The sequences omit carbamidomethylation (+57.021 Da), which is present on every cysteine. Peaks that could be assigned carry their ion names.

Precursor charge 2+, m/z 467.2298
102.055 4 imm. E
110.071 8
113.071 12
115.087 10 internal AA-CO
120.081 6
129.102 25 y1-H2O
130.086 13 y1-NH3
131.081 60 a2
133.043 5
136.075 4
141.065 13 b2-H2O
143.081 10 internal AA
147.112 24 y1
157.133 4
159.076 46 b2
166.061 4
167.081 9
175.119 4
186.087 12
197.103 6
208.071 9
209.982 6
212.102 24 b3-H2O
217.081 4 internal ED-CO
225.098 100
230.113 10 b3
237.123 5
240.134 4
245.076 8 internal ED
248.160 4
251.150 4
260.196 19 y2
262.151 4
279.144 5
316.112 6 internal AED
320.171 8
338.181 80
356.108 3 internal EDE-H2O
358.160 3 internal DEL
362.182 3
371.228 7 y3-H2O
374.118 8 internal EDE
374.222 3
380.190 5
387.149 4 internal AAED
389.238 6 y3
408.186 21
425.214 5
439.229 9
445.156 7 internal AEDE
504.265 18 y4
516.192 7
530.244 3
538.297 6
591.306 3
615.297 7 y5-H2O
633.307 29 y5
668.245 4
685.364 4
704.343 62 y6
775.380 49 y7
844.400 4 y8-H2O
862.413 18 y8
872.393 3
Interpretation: ASAAEDELK, 99%
Modified residues: none | Intensity explained: 57% | Observed mass: 932.445 Da

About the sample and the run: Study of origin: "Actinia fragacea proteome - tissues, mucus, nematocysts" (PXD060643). Organism: Actinia fragacea. The digesting enzyme was trypsin. Instrument: Q Exactive HF.